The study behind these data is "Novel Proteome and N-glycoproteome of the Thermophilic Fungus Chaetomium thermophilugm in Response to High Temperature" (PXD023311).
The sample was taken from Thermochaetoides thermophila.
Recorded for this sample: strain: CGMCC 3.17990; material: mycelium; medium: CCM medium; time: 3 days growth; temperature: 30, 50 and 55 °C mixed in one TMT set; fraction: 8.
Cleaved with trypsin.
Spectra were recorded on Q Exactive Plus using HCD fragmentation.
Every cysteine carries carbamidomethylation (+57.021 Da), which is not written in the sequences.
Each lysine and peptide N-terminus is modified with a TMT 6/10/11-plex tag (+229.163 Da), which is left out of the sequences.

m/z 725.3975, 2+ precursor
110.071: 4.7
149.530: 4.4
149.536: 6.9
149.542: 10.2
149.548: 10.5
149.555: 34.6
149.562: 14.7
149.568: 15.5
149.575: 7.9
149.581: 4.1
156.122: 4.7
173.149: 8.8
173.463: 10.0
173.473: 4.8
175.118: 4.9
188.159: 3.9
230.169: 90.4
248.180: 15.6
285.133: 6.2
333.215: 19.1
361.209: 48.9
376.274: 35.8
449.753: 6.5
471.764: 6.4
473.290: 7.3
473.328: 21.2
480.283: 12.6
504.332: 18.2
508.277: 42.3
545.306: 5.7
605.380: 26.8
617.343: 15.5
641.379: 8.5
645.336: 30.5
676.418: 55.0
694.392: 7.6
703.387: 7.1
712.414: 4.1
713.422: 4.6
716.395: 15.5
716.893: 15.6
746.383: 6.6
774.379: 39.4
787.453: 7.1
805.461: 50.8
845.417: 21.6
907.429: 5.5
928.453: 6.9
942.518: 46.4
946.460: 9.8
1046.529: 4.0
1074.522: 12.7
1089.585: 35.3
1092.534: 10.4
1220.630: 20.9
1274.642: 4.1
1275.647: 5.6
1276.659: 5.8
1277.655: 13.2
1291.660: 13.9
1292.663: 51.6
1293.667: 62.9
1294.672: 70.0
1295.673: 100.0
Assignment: MFHEATQK (99%)
Elemental formula: C59[13C]8H106N14[15N]2O17S | Theoretical neutral mass: 1448.7852 Da | Backbone bonds with an ion: 7 of 7 | Protein match: C-1-tetrahydrofolate synthase, cytoplasmic (CTHT_0045900, G0S9H4) | Location: 593-600 | Residues the ladder does not order: none
Labelled peaks:
ion	m/z
H immonium	110.071
whole tag	230.169
internal-FH	285.133
a_1	333.215
b_1	361.209
y_1	376.274
y_6++	471.764
a_2	480.283
y_2	504.332
b_2	508.277
y_3	605.380
a_3	617.343
b_3	645.336
y_4	676.418
precursor-H2O++	716.395
precursor-H2O++ M+1	716.893
a_4	746.383
b_4	774.379
y_5-H2O	787.453
y_5	805.461
b_5	845.417
b_6-H2O	928.453
y_6	942.518
b_6	946.460
a_7	1046.529
b_7	1074.522
y_7	1089.585